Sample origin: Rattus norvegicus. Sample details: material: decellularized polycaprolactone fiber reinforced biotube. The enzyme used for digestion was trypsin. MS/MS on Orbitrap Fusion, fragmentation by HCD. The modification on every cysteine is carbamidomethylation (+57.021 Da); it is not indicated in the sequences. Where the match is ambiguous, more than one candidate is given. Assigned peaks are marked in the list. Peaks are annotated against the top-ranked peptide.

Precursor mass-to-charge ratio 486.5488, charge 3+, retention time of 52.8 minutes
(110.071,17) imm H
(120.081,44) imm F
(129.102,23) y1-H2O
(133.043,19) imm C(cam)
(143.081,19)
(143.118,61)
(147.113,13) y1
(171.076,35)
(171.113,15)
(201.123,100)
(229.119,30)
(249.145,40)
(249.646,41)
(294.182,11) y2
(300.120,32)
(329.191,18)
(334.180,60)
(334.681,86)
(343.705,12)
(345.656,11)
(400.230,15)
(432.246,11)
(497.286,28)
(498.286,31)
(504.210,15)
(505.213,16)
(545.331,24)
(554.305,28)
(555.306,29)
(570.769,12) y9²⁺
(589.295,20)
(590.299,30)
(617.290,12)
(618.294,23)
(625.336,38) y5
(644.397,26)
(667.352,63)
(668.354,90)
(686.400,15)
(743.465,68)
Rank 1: MGEHAFCPSFFK
Reliability: moderate
Other contenders: none close
Measured neutral mass: 1456.625 Da